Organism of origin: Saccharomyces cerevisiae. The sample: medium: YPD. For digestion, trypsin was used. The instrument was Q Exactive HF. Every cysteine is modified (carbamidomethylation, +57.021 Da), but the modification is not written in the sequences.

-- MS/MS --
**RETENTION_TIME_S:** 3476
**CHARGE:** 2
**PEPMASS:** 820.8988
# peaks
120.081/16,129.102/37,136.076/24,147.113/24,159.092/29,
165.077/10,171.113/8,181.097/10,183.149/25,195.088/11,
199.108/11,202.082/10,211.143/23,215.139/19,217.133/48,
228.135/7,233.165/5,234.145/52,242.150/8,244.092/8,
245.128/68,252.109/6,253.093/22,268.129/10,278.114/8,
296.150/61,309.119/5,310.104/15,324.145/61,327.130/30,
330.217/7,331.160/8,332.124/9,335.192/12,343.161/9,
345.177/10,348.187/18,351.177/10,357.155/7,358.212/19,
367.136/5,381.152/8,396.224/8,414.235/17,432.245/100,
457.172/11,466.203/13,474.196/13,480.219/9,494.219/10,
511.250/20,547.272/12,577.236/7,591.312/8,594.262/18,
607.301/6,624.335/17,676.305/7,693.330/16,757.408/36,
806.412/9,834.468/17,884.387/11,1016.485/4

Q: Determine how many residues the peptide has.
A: It contains 15 residues.

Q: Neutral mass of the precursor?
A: Computed: 1639.783 Da. Method: (m/z − 1.00728) × 2.

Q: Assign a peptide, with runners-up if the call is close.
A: HWSTLGSDPLDPTSK
Confidence: almost certain, 99%

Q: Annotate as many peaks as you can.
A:
m/z 129.102: y1-H2O
m/z 147.113: y1
m/z 159.092: imm W
m/z 234.145: y2
m/z 296.150: a2
m/z 324.145: b2
m/z 335.192: y3
m/z 414.235: y4-H2O
m/z 432.245: y4
m/z 494.219: b4-H2O
m/z 547.272: y5
m/z 607.301: b5-H2O
m/z 757.408: y7
m/z 884.387: b8
m/z 1016.485: y10